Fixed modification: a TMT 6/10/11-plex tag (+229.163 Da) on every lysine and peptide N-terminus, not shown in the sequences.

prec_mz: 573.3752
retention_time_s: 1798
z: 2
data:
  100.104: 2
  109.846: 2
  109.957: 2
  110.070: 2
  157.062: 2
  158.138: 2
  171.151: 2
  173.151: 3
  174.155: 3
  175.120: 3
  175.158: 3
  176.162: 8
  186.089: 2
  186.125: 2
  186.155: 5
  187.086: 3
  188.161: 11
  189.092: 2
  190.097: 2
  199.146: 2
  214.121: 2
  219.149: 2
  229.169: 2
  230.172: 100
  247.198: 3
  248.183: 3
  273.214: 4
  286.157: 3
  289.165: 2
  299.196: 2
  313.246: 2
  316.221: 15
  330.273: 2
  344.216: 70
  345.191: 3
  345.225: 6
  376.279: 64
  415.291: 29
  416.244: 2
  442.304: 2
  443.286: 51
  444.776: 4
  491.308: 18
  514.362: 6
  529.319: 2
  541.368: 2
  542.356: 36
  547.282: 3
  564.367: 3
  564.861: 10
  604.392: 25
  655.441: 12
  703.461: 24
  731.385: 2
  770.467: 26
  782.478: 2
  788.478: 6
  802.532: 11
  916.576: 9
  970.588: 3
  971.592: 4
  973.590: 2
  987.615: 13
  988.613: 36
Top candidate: LAAGLDK
Assignment confidence: leaning
Fragment matches:
mz,ion
230.172,whole tag
376.279,y1+
491.308,y2+
514.362,a4+
542.356,b4+
564.367,precursor-H2O++
564.861,precursor-NH3++
604.392,y3+
655.441,b5+
770.467,b6+

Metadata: A single TMT-labelled proteomics run of an Erwinia sample, apparently testing acquisition settings (Top10 HCD, isolation width 2, stepped collision energy 45, 60 min gradient). Enzymatic digestion was performed using trypsin. MS/MS fragmentation: HCD.